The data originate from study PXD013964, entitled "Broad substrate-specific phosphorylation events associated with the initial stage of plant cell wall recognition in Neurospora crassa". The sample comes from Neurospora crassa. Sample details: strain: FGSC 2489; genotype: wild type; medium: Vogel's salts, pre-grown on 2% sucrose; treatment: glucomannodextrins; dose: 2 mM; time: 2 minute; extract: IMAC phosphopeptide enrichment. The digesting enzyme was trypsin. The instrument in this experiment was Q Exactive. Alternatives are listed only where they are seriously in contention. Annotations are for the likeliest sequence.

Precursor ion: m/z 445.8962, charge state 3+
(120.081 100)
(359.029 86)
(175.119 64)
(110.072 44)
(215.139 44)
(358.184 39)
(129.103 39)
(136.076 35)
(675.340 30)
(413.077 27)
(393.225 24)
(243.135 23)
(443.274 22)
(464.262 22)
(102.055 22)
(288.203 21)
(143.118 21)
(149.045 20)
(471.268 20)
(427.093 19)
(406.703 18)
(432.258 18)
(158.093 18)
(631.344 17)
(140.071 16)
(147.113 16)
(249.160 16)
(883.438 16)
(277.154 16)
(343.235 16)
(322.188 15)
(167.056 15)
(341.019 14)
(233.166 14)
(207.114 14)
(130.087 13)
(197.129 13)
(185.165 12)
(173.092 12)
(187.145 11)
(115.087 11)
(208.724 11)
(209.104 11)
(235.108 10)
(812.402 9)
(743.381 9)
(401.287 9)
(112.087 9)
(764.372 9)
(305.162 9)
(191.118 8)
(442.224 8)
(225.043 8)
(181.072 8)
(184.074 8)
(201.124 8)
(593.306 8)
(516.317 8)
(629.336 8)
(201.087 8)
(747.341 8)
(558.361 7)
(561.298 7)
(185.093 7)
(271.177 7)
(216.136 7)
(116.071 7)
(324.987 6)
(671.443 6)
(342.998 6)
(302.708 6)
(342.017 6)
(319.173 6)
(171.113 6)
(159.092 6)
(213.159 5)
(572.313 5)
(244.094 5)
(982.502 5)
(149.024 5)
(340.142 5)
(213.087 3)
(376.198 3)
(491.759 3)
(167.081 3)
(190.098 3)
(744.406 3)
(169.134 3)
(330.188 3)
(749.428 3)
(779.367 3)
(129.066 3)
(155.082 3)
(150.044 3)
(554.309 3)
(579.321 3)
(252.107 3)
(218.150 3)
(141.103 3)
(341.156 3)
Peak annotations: 175.119 y1 +R, 322.188 y2 +F, 393.225 y3 +A, 464.262 y4 +A, 593.306 y5 +E, 764.372 y7 +GN, 358.184 b3 +RSN, 471.268 b4 +L, 572.313 b5 +T, 629.336 b6 +G, 743.381 b7 +N, 158.093 y1-NH3, 305.162 y2-NH3, 376.198 y3-NH3, 747.341 y7-NH3, 341.156 b3-NH3, 554.309 b5-H2O, 330.188 a3, 443.274 a4, 102.055 immonium E, 112.087 immonium R-NH3, 120.081 immonium F
ID: RSNLTGNEAAFR
Probability correct: 0.99
Other contenders: none
Molecular formula: C55H90N20O19 | Explained intensity: 30% | Cleavages seen: 9 of 11 | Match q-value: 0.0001 | From protein: Hyaluronan/mRNA-binding protein domain-containing protein (NCU00225, Q7RZY6) | Organism: Neurospora crassa | Stretches of unproven order: R1-N3